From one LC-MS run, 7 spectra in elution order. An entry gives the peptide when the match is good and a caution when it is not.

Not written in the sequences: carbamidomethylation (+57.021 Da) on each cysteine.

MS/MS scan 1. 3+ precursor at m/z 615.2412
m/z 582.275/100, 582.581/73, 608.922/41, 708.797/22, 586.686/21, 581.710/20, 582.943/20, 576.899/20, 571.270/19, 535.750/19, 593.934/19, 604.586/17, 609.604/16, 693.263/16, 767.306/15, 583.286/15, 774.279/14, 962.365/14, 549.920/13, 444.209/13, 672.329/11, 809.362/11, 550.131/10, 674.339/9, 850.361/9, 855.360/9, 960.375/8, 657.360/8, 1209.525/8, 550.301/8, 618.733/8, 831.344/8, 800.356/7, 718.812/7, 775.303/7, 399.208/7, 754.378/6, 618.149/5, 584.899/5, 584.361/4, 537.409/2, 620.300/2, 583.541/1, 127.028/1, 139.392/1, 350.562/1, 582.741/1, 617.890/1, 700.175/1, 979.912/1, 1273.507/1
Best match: KDSQNSSQHS(+79.97)VS(+79.97)SHR
Certainty: unlikely, 25%
Lower-ranked matches: KDSQNSS(+79.97)QHS(+79.97)VSSHR - unlikely, 5%; KDSQNS(+79.97)SQHS(+79.97)VSSHR - unlikely, 5%
Neutral mass: 1842.702 Da
Ion assignments, assuming the first: {"399.208": "y3", "581.710": "b10-NH3^2", "582.581": "precursor-H3PO4^3", "693.263": "y11^2"}

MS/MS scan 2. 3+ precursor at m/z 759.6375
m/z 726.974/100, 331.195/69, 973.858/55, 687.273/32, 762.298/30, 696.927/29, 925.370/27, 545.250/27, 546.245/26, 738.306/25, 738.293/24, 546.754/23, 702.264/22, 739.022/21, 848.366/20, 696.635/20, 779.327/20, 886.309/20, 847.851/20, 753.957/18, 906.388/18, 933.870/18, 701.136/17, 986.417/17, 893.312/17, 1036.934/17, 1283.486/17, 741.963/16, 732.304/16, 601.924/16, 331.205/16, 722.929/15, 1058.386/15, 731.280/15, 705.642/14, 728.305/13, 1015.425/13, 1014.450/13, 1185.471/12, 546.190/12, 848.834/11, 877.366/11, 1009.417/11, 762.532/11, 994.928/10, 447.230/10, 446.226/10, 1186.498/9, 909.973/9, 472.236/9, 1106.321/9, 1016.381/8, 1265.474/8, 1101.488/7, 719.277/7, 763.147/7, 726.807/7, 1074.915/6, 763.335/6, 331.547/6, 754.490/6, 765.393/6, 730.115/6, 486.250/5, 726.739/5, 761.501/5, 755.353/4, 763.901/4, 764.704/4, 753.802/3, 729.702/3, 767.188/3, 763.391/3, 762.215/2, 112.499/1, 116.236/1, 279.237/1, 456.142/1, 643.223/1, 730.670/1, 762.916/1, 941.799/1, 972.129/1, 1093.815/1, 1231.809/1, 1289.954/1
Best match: TASRS(+79.97)PASCHEHPM(+15.99)ADDPSK
Certainty: possible, 45%
Lower-ranked matches: T(+79.97)ASRSPASCHEHPM(+15.99)ADDPSK - unlikely, 30%; TAS(+79.97)RSPASCHEHPM(+15.99)ADDPSK - unlikely, 10%
From protein: Oxysterol-binding protein-related protein 10 (OSBPL10, Q9BXB5); Protein positions: 503-522; Neutral mass: 2275.891 Da
Ion assignments, assuming the first: {"331.195": "y3", "446.226": "y4", "546.190": "int(PM(+15.99)ADD)", "726.974": "precursor-H3PO4^3", "738.306": "precursor-CH4SO^3", "753.957": "precursor-NH3^3", "762.298": "y7-NH3", "779.327": "y7", "847.851": "y15^2", "973.858": "b17^2", "1009.417": "y17^2"}

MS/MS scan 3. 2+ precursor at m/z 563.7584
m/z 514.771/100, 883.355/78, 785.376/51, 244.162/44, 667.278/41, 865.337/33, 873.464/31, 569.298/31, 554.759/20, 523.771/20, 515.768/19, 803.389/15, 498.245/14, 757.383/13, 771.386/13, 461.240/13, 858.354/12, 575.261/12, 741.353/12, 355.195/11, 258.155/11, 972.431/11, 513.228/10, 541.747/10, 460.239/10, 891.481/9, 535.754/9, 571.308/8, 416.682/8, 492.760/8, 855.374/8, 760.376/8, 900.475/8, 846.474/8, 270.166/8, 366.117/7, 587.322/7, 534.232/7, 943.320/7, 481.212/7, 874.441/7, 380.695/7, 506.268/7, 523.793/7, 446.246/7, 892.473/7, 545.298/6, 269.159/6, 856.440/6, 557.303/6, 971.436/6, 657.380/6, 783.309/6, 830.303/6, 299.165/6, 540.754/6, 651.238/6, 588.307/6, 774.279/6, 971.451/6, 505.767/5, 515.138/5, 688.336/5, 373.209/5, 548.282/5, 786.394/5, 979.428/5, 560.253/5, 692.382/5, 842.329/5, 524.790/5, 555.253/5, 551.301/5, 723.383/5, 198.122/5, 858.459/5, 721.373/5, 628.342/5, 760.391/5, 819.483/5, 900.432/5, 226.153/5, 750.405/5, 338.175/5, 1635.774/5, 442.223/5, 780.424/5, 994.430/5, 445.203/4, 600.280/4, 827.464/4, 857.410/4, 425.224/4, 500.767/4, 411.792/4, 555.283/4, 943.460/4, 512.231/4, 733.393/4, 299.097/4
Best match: TRT(+79.97)LDSEPK
Certainty: probable, 95%
PTMs: phosphorylation on T3; From protein: Glutamine synthetase (GLUL, P15104); Protein positions: 44-52; Neutral mass: 1125.502 Da
Ion assignments: {"226.153": "y2-H2O", "244.162": "y2", "258.155": "b2", "355.195": "y3-H2O", "373.209": "y3", "442.223": "y4-H2O", "460.239": "y4", "513.228": "y8^2", "514.771": "precursor-H3PO4^2", "534.232": "b4-H2O", "554.759": "precursor-H2O^2", "555.253": "precursor-NH3^2", "569.298": "b5-H3PO4", "575.261": "y5", "667.278": "b5", "688.336": "y6", "771.386": "y7-H3PO4", "785.376": "b7-H3PO4", "865.337": "b7-H2O", "883.355": "b7"}

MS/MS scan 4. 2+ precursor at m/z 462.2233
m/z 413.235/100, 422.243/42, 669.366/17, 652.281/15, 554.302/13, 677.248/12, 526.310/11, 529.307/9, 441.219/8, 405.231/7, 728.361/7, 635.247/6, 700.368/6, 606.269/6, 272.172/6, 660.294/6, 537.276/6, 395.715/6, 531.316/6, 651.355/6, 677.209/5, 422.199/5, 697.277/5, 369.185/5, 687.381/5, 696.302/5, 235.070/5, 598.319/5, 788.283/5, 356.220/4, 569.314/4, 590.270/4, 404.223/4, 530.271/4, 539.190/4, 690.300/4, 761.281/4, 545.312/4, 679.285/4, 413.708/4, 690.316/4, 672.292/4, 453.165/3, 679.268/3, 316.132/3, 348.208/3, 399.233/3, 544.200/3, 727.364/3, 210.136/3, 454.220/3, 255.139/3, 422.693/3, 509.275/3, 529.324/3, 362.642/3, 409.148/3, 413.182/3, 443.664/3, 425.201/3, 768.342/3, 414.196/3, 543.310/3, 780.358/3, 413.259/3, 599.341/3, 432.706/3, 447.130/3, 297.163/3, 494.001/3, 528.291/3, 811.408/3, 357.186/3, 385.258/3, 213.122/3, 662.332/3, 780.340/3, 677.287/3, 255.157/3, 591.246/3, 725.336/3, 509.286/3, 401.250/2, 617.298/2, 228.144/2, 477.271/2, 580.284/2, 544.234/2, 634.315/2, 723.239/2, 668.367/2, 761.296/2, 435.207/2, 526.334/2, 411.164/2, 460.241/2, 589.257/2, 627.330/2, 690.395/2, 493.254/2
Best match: RAS(+79.97)SGLPR
Certainty: probable, 95%
PTMs: phosphorylation on S3; From protein: Stomatin-like protein 2, mitochondrial (STOML2, Q9UJZ1); Protein positions: 27-34; Neutral mass: 922.432 Da
Ion assignments: {"210.136": "b2-H2O", "228.144": "b2", "272.172": "y2", "297.163": "b3-H3PO4", "385.258": "y3", "413.235": "precursor-H3PO4^2", "441.219": "b5-H3PO4", "529.307": "y5", "539.190": "b5", "554.302": "b6-H3PO4", "598.319": "y6-H3PO4", "635.247": "b6-NH3", "651.355": "b7-H3PO4", "652.281": "b6", "669.366": "y7-H3PO4", "679.285": "y6-NH3", "696.302": "y6"}

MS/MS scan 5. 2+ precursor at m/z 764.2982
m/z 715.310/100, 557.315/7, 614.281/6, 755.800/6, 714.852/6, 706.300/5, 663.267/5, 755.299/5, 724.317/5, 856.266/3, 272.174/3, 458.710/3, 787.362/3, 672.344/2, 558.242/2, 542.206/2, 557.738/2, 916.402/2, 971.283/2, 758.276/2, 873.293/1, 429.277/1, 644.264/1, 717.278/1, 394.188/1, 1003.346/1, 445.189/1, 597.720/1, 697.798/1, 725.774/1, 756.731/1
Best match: IRHDS(+79.97)S(+79.97)DTSPPR
Certainty: likely, 70%
Lower-ranked matches: IRHDS(+79.97)SDTS(+79.97)PPR - unlikely, 5%; IRHDSS(+79.97)DTS(+79.97)PPR - unlikely, 5%
From protein: BUD13 homolog (BUD13, Q9BRD0); Protein positions: 180-191; Neutral mass: 1526.582 Da
Ion assignments, assuming the first: {"272.174": "y2", "557.315": "y5", "672.344": "y6", "715.310": "precursor-H3PO4^2", "755.299": "precursor-H2O^2", "755.800": "precursor-NH3^2", "856.266": "b6", "971.283": "b7"}

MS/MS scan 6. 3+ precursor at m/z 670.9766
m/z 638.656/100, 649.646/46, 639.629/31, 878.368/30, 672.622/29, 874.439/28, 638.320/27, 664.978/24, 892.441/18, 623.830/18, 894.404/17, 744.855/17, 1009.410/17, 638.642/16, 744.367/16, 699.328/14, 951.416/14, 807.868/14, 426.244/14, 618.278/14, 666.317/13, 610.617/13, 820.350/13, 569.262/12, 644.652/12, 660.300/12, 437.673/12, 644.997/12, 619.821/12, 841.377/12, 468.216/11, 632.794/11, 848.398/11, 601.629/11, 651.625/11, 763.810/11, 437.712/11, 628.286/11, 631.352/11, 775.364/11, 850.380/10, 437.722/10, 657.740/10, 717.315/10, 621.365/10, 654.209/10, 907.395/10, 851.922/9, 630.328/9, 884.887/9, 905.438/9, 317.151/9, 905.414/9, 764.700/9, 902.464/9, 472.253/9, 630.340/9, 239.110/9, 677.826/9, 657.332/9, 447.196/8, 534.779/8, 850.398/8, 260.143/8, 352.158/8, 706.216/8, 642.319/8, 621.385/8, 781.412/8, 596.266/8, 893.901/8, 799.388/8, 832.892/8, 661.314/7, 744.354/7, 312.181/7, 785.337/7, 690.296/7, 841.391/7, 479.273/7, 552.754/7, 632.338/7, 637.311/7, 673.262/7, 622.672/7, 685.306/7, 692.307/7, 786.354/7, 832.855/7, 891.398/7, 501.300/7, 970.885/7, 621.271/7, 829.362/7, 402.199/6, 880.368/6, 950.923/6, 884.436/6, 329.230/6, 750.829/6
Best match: SRLS(+79.97)PAGEMKPM(+15.99)PLSEGK
Certainty: likely, 75%
Lower-ranked matches: S(+79.97)RLSPAGEMKPM(+15.99)PLSEGK - unlikely, 15%
From protein: Bcl-2-like protein 13 (BCL2L13, Q9BXK5); Protein positions: 441-458; Neutral mass: 2009.908 Da
Ion assignments, assuming the first: {"329.230": "a3", "402.199": "y4-H2O", "426.244": "b4-H3PO4", "437.722": "y8^2", "569.262": "b10^2", "621.271": "b5", "630.340": "y6", "638.320": "precursor-H3PO4^3", "642.319": "b12-H3PO4^2", "649.646": "precursor-CH4SO^3", "664.978": "precursor-H2O^3", "692.307": "b6", "744.367": "y14^2", "850.380": "a8", "874.439": "y8", "878.368": "b8", "1009.410": "b9"}

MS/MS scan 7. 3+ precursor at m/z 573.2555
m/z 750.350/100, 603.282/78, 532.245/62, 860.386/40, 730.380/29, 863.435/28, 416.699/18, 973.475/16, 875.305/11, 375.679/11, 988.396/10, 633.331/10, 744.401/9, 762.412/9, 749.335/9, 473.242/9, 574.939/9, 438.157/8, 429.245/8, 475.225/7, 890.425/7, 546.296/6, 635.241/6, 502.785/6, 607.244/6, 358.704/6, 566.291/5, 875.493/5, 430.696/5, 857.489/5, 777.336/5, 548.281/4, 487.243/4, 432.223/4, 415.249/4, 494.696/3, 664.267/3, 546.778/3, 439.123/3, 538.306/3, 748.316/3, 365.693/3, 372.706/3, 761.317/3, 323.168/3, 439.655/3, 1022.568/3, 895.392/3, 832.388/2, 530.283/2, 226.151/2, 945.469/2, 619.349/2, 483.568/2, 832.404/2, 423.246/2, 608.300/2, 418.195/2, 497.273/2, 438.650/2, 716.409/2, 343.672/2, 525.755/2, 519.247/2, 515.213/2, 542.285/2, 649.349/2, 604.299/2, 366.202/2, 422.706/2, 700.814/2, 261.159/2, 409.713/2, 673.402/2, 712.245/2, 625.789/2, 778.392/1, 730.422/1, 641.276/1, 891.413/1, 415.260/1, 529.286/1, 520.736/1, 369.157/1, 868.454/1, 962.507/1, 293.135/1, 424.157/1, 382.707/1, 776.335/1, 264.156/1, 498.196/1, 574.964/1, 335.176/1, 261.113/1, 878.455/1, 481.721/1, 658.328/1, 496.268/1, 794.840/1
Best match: YCS(+79.97)RVEIPSGQVSR
Certainty: probable, 90%
PTMs: phosphorylation on S3; From protein: Xin actin-binding repeat-containing protein 1 (XIRP1, Q702N8); Protein positions: 682-695; Neutral mass: 1716.745 Da
Ion assignments: {"365.693": "y7^2", "438.157": "b6^2", "494.696": "b7^2", "546.296": "y5", "633.331": "y6", "730.380": "y7", "777.336": "b6-H3PO4", "875.305": "b6", "988.396": "b7"}

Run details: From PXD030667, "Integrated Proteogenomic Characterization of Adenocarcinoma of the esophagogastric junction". Taxon: Homo sapiens. The protease used was trypsin. Tandem mass spectra were obtained on autoflex.